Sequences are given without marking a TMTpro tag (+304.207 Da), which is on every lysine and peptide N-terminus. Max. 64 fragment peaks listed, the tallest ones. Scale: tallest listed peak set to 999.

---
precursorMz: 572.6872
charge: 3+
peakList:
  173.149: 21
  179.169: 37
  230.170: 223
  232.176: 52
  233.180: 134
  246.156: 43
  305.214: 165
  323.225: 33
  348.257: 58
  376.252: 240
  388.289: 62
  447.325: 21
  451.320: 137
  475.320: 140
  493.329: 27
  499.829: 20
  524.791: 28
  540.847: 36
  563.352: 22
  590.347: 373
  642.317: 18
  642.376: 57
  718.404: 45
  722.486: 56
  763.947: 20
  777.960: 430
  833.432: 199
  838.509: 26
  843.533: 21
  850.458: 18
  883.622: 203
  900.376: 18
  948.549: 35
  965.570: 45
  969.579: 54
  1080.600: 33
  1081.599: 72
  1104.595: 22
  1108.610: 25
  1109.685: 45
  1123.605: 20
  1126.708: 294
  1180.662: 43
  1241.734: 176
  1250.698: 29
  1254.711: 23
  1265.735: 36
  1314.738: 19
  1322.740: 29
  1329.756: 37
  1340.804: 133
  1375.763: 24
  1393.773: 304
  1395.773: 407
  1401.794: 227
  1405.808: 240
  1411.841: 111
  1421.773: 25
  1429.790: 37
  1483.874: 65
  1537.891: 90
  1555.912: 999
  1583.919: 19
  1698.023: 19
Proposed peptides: {"AVN[+0.9840]QDKK": "99%"}
Calculated monoisotopic mass: 1715.0399 Da | Precursor error: -0.1 ppm | Intensity explained: 34% | Stretches of unproven order: none
Peaks accounted for: 305.21 intact tag, 348.26 a1, 376.25 b1, 447.33 a2, 451.32 y1, 475.32 b2, 499.83 y3(2+), 590.35 b3, 718.40 b4, 833.43 b5, 883.62 y2, 1109.69 y4-NH3, 1126.71 y4, 1241.73 y5, 1265.74 b6, 1340.80 y6

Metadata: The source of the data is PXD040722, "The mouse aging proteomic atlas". The sample analysed here came from Mus musculus. Experimental condition: strain: C57BL/6J; genotype: wild type; mixed in run: ages 6, 15, 24 and 30 months. The protease here was trypsin. The measurements were made on Orbitrap Fusion Lumos.